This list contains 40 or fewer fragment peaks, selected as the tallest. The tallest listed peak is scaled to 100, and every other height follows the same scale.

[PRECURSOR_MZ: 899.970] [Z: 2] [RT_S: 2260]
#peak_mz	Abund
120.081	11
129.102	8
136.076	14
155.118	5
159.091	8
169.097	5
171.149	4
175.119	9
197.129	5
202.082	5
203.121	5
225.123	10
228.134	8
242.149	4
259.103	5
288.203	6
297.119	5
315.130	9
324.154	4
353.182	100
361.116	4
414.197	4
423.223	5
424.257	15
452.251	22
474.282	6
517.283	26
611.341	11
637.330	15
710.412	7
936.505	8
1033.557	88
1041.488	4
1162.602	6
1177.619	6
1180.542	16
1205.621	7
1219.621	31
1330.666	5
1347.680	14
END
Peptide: (pyro)-QLQVQGEPPEVHWLR
Reliability: 0.99
Calculated monoisotopic mass: 1797.9162 Da | Explained intensity: 80% | Backbone bonds with an ion: 12 of 14 | Protein: Tyrosine-protein kinase receptor UFO (AXL, P30530) | Residues: 57-71 | Taxon: Homo sapiens
Ion assignments:
imm W	159.091
y1	175.119
a2	197.129
b2	225.123
int(QV)	228.134
int(LQ)	242.149
y2	288.203
int(QGE-H2O)	297.119
int(QGE)	315.130
int(EPP)	324.154
b3	353.182
int(VQGE)	414.197
int(PPEV)	423.223
a4	424.257
b4	452.251
y3	474.282
y8++	517.283
y4	611.341
b6	637.330
y5	710.412
y7	936.505
y8	1033.557
y9	1162.602
y10	1219.621
y11	1347.680

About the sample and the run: The biological source of the sample is Homo sapiens. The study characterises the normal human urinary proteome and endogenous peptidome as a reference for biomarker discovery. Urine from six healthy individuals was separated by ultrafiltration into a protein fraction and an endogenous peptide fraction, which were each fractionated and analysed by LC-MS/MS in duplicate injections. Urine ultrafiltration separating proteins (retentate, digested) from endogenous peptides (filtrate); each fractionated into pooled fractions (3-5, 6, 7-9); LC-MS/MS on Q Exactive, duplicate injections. Experimental condition: material: urine; clinical group: healthy; extract: protein fraction (ultrafiltration retentate, digested); fraction: fraction 3-5; method: LC-MS/MS, Q Exactive. Fragmentation: HCD.